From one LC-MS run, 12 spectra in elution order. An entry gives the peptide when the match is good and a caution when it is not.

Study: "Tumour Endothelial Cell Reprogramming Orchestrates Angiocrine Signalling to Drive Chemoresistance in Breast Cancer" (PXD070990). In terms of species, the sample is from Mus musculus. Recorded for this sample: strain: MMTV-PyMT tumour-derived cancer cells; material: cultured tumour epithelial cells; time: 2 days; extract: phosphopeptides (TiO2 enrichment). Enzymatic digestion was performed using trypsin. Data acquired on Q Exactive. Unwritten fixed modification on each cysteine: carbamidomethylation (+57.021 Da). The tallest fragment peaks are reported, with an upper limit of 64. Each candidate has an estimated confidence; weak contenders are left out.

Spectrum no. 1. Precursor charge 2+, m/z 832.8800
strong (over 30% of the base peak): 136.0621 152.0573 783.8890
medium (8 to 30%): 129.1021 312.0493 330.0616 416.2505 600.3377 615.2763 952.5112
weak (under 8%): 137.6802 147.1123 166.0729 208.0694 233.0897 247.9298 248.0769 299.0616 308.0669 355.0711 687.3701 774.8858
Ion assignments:
  147.1123 y1 +K
  416.2505 y4 +PTA
  600.3377 y6 +PS
  687.3701 y7 +S
  952.5112 y10 +PPA
  129.1021 y1-18
  615.2763 b6-98
  783.8890 p-98^2+
Proposed peptides:
1. KSQSDS[+79.9663]PPASPSPTAK	uncertain
2. KSQS[+79.9663]DSPPASPSPTAK	outside chance
3. KS[+79.9663]QSDSPPASPSPTAK	outside chance
Too few site-determining ions to place the modification firmly.

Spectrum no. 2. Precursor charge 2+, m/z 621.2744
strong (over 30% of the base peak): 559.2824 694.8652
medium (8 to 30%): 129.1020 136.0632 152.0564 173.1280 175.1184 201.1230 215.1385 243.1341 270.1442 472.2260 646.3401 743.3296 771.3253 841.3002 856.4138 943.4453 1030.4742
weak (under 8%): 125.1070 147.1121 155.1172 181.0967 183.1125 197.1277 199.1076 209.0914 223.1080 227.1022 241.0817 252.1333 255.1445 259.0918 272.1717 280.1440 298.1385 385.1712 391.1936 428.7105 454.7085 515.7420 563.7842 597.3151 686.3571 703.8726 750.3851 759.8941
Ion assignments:
  175.1184 y1 +R
  391.1936 y3 +SE
  559.2824 y5 +PA
  280.1440 y5^2+
  841.3002 y7 +S[+79.9663]D
  201.1230 b2 +LS
  743.3296 y7-98
  856.4138 y8-98
  428.7105 y8-98^2+
  943.4453 y9-98
  472.2260 y9-98^2+
  1030.4742 y10-98
  515.7420 y10-98^2+
  183.1125 b2-18
  270.1442 b3-18
  173.1280 a2
  385.1712 internal-PASE
Proposed peptides:
1. LSSLS[+79.9663]DPASER	secure

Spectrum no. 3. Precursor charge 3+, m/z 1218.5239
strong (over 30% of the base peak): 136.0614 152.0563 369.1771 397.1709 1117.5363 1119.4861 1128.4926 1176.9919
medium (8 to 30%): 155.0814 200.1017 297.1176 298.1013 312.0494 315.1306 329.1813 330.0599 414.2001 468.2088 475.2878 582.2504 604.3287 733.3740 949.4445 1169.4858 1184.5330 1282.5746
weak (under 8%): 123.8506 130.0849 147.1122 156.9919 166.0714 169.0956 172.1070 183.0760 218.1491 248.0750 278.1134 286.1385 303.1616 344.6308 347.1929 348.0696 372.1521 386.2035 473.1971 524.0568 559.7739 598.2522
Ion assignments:
  147.1122 y1 +K
  218.1491 y2 +A
  347.1929 y3 +E
  475.2878 y4 +K
  604.3287 y5 +E
  733.3740 y6 +E
  949.4445 y8 +SE
  1117.5363 y10 +PA
  200.1017 b2 +QA
  315.1306 b3 +D
  414.2001 b4 +V
  130.0849 y1-17
  329.1813 y3-18
  1128.4926 y21-98^2+
  183.0760 b2-17
  297.1176 b3-18
  298.1013 b3-17
  397.1709 b4-17
  468.2088 b5-17
  582.2504 b6-18
  1282.5746 b12-18
  172.1070 a2
  386.2035 a4
  169.0956 internal-PA
  286.1385 internal-ADV
  372.1521 internal-DQQ
  473.1971 internal-DQQT
Proposed peptides:
1. QADVADQQTTELPAENGETENQS[+79.9663]PASEEEKEAK	probable

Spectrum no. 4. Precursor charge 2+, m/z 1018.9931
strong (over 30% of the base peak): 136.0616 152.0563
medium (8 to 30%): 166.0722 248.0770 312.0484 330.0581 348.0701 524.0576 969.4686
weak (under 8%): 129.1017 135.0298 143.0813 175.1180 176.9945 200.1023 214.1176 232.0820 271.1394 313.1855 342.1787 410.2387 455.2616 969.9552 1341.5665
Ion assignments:
  1341.5665 y12
  143.0813 b2 +AA
  214.1176 b3 +A
  342.1787 b4 +Q
  455.2616 b5 +L
  129.1017 y1-18
Proposed peptides:
1. AAAQLLQSQAQQS[+79.9663]GAQQTK	uncertain
2. AAAQLLQSQAQQSGAQQT[+79.9663]K	outside chance
3. AAAQLLQS[+79.9663]QAQQSGAQQTK	outside chance
Too few site-determining ions to place the modification firmly.

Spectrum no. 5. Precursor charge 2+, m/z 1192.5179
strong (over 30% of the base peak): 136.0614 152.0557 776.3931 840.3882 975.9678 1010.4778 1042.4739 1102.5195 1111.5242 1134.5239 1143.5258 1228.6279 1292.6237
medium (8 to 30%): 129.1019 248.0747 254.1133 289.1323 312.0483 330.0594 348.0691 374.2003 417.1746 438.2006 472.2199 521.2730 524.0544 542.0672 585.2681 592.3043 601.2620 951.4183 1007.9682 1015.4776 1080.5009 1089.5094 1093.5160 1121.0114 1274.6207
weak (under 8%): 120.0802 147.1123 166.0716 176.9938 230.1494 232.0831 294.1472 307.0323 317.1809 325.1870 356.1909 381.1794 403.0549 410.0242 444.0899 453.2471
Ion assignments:
  147.1123 y1 +K
  294.1472 y2 +M[+15.9949]
  381.1794 y3 +S
  438.2006 y4 +G
  585.2681 y5 +F
  840.3882 y8 +PSA
  1292.6237 y12
  1007.9682 y18^2+
  129.1019 y1-18
  230.1494 y2-64
  317.1809 y3-64
  374.2003 y4-64
  521.2730 y5-64
  592.3043 y6-64
  776.3931 y8-64
  951.4183 y9-17
  1228.6279 y12-64
  1274.6207 y12-18
  975.9678 y18-64^2+
  1042.4739 y19-98^2+
  1143.5258 p-98^2+
  325.1870 internal-PVQ
  356.1909 internal-VQQ
  453.2471 internal-PVQQ
  120.0802 immonium F
Proposed peptides:
1. TTS[+79.9663]FAESCKPVQQPSAFGSM[+15.9949]K	uncertain
2. T[+79.9663]TSFAESCKPVQQPSAFGSM[+15.9949]K	outside chance
3. TTSFAES[+79.9663]CKPVQQPSAFGSM[+15.9949]K	outside chance
Too few site-determining ions to place the modification firmly.

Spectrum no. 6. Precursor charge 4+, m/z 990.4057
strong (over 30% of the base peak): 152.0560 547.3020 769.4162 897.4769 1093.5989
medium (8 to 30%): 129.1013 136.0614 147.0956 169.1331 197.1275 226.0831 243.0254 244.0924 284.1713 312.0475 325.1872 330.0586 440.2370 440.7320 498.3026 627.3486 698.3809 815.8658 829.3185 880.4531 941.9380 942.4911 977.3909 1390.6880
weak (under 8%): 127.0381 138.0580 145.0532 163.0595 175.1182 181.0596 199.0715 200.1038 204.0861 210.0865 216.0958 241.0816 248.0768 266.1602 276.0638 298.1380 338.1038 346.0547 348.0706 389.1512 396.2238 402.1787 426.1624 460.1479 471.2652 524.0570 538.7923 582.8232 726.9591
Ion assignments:
  284.1713 y2 +HK
  498.3026 y4 +TL
  627.3486 y5 +E
  698.3809 y6 +A
  769.4162 y7 +A
  897.4769 y8 +Q
  1093.5989 y10 +PV
  547.3020 y10^2+
  582.8232 y11^2+ +A
  244.0924 b2 +EN
  129.1013 y1-18
  266.1602 y2-18
  880.4531 y8-17
  440.2370 y8-18^2+
  440.7320 y8-17^2+
  538.7923 y10-17^2+
  226.0831 b2-18
  829.3185 b14-17^2+
  216.0958 a2
  169.1331 internal-PV-28
  197.1275 internal-PV
  200.1038 internal-QA
  325.1872 internal-PVQ
  396.2238 internal-APVQ
  460.1479 internal-PCSD
Proposed peptides:
1. ENPCSDKT[+79.9663]PEEHGLYDGSTDEES[+79.9663]GAPVQAAETLHK	outside chance
2. ENPCSDKT[+79.9663]PEEHGLYDGS[+79.9663]TDEESGAPVQAAETLHK	outside chance
3. ENPCS[+79.9663]DKTPEEHGLYDGSTDEES[+79.9663]GAPVQAAETLHK	outside chance
4. ENPCS[+79.9663]DKT[+79.9663]PEEHGLYDGSTDEESGAPVQAAETLHK	outside chance
Too few site-determining ions to place the modification firmly.

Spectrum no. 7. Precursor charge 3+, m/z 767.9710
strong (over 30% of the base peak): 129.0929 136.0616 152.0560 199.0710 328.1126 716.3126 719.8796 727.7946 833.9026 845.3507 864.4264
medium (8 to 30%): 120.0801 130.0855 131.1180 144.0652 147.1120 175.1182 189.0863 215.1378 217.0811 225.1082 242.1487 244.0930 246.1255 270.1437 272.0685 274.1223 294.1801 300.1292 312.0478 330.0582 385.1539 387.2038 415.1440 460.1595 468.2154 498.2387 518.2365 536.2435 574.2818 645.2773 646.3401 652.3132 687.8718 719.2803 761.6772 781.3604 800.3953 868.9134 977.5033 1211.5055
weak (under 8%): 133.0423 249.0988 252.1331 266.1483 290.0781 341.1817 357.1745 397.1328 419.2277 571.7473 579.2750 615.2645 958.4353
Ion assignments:
  175.1182 y1 +R
  498.2387 y4 +EGH
  645.2773 y5 +M[+15.9949]
  716.3126 y6 +A
  845.3507 y7 +E
  958.4353 y8 +I
  217.0811 b2 +DT
  652.3132 y6-64
  781.3604 y7-64
  571.7473 y10-98^2+
  615.2645 y11-98^2+
  199.0710 b2-18
  328.1126 b3-18
  189.0863 a2
  357.1745 internal-LQD
  387.2038 internal-CLL
  133.0423 immonium C(cam)
Proposed peptides:
1. DTECLLQDSS[+79.9663]DIEAM[+15.9949]EGHR	probable
2. DTECLLQDS[+79.9663]SDIEAM[+15.9949]EGHR	outside chance
Too few site-determining ions to place the modification firmly.

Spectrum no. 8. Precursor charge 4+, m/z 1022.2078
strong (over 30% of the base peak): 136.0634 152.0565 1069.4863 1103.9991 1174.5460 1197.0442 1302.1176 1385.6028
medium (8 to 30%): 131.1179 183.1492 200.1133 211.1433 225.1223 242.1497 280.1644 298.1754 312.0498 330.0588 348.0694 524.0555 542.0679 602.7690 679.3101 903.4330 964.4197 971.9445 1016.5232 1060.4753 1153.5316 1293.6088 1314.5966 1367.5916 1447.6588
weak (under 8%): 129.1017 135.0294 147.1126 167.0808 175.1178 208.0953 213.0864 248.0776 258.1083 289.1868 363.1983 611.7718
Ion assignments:
  175.1178 y1 +R
  363.1983 y3 +ST
  903.4330 y7
  1174.5460 y10 +PSS
  1447.6588 y12 +CL
  1069.4863 y18^2+
  242.1497 b2 +LQ
  611.7718 b10^2+
  1385.6028 b11 +Y
  1060.4753 y9-17
  1103.9991 y19-98^2+
  1153.5316 y20-98^2+
  1197.0442 y21-98^2+
  1302.1176 y23-98^2+
  225.1223 b2-17
  602.7690 b10-18^2+
  1367.5916 b11-18
  183.1492 internal-PL-28
  211.1433 internal-PL
  258.1083 internal-QE
  280.1644 internal-PLS-18
  298.1754 internal-PLS
Proposed peptides:
1. LQQENNHQETYPLSVS[+79.9663]PVENNHCLPSSPWQESTR	probable

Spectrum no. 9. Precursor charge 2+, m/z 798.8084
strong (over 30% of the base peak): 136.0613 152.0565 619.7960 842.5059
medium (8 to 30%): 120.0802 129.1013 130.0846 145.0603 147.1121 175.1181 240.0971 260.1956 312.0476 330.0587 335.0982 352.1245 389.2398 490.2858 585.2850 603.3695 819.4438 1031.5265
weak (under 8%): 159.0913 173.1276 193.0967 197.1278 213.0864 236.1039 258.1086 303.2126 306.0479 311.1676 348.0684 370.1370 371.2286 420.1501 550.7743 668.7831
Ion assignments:
  147.1121 y1 +K
  260.1956 y2 +L
  389.2398 y3 +E
  490.2858 y4 +T
  603.3695 y5 +I
  819.4438 y7 +SE
  1031.5265 y9 +PD
  145.0603 b2 +SG
  129.1013 y1-18
  130.0846 y1-17
  371.2286 y3-18
  550.7743 y10-98^2+
Proposed peptides:
1. SGS[+79.9663]SS[+79.9663]PDSEITELK	uncertain
2. SGSS[+79.9663]S[+79.9663]PDSEITELK	uncertain
3. S[+79.9663]GSSS[+79.9663]PDSEITELK	outside chance
Too few site-determining ions to place the modification firmly.

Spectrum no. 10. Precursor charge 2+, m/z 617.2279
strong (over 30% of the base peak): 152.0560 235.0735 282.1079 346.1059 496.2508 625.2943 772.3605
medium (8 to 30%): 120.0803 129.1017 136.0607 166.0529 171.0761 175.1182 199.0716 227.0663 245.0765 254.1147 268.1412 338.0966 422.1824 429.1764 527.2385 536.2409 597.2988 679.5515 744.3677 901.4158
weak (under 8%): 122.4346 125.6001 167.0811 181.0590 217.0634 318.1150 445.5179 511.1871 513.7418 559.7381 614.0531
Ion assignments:
  166.0529 y1 +M[+15.9949]
  268.1412 b2 +[-17.0265]-QR
  496.2508 b4 +ID
  625.2943 b5 +E
  772.3605 b6 +F
  901.4158 b7 +E
  235.0735 y2-98
  511.1871 y4-98
  597.2988 a5
  744.3677 a6
  227.0663 internal-DE-18
  245.0765 internal-DE
  120.0803 immonium F
Proposed peptides:
1. [-17.0265]-QRIDEFES[+79.9663]M[+15.9949]	secure

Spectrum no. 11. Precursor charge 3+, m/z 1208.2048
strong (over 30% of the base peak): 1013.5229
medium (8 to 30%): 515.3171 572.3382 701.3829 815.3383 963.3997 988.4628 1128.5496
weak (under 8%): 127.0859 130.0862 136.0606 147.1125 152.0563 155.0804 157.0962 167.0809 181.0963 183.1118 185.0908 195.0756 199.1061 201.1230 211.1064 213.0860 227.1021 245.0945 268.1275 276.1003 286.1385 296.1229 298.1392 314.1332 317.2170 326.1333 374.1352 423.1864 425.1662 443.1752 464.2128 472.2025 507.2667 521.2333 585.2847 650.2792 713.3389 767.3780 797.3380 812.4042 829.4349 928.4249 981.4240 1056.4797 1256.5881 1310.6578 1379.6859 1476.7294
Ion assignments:
  147.1125 y1 +K
  317.2170 y3 +GL
  515.3171 y5 +PT
  572.3382 y6 +G
  701.3829 y7 +E
  829.4349 y8 +Q
  1013.5229 y10 +PS
  507.2667 y10^2+
  1128.5496 y11 +D
  815.3383 b8
  928.4249 b9 +L
  1056.4797 b10 +Q
  1256.5881 b12 +SL
  130.0862 y1-17
  812.4042 y8-17
  1310.6578 y13-98
  211.1064 b2-18
  326.1333 b3-18
  423.1864 b4-18
  201.1230 a2
  127.0859 internal-GP-28
  155.0804 internal-GP
  157.0962 internal-PS-28
  167.0809 internal-PS-18
  181.0963 internal-PT-18
  185.0908 internal-PS
  199.1061 internal-PT
  213.0860 internal-DP
  227.1021 internal-PE
  245.0945 internal-M[+15.9949]P
  268.1275 internal-PST-18
  276.1003 internal-QM[+15.9949]
  286.1385 internal-PST
  296.1229 internal-PES-18
  314.1332 internal-PES
  374.1352 internal-M[+15.9949]PE
  443.1752 internal-PESE
  472.2025 internal-PSTGE
  585.2847 internal-PSTGEL
Proposed peptides:
1. EVDPSTGELQSLQM[+15.9949]PESEGPSS[+79.9663]LDPSQEGPTGLK	favoured
2. EVDPSTGELQSLQM[+15.9949]PESEGPS[+79.9663]SLDPSQEGPTGLK	outside chance
3. EVDPSTGELQSLQM[+15.9949]PES[+79.9663]EGPSSLDPSQEGPTGLK	outside chance
Too few site-determining ions to place the modification firmly.

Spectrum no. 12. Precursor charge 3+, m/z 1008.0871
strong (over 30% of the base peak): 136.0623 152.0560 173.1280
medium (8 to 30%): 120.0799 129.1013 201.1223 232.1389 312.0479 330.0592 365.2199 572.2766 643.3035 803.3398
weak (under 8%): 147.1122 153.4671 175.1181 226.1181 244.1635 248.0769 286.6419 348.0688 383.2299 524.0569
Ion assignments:
  175.1181 y1 +R
  232.1389 y2 +G
  572.2766 y5 +PQD
  286.6419 y5^2+
  803.3398 y7 +CA
  201.1223 b2 +TV
  383.2299 b4-18
  173.1280 a2
  120.0799 immonium F
Proposed peptides:
1. TVLSLFDEDEDKVEDES[+79.9663]STCAPQDGR	outside chance
2. TVLSLFDEDEDKVEDESS[+79.9663]TCAPQDGR	outside chance
3. TVLS[+79.9663]LFDEDEDKVEDESSTCAPQDGR	outside chance
4. TVLSLFDEDEDKVEDESST[+79.9663]CAPQDGR	outside chance
Too few site-determining ions to place the modification firmly.